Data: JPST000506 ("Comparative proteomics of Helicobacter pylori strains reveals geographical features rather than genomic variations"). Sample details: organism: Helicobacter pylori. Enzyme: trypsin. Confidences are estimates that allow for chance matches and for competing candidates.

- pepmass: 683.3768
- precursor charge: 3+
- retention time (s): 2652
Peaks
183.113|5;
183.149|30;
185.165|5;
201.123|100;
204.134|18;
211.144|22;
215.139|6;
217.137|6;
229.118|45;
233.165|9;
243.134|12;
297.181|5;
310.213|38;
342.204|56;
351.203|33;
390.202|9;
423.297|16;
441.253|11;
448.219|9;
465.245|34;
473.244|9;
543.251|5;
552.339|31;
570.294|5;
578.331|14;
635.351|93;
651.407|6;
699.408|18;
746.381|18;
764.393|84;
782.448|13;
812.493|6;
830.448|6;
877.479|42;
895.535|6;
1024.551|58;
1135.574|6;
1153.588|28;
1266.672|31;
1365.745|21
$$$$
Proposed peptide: DLIMPIVLEFLEGLNFGK
P(correct): 99%
Also possible: none
Molecular formula: C97H154N20O26S
Monoisotopic mass: 2047.1064 Da
Precursor mass error: +1.1 ppm
Matched intensity: 95%
Bonds covered: 15 of 17
Order not shown by the fragments: D1-L2, G17-K18
Peak labels: 183.149 internal PI-CO, 201.123 a2, 204.134 y2, 211.144 internal PI, 215.139 internal LE-CO, 229.118 b2, 243.134 internal LE, 310.213 internal PIV, 342.204 b3, 351.203 y3, 390.202 internal LEF, 423.297 internal PIVL, 441.253 internal MPIV, 448.219 y4-NH3, 465.245 y4, 473.244 b4, 552.339 internal PIVLE, 570.294 b5, 578.331 y5, 635.351 y6, 699.408 internal PIVLEF, 746.381 y7-H2O, 764.393 y7, 782.448 b7, 877.479 y8, 895.535 b8, 1024.551 y9, 1135.574 y10-H2O, 1153.588 y10, 1266.672 y11, 1365.745 y12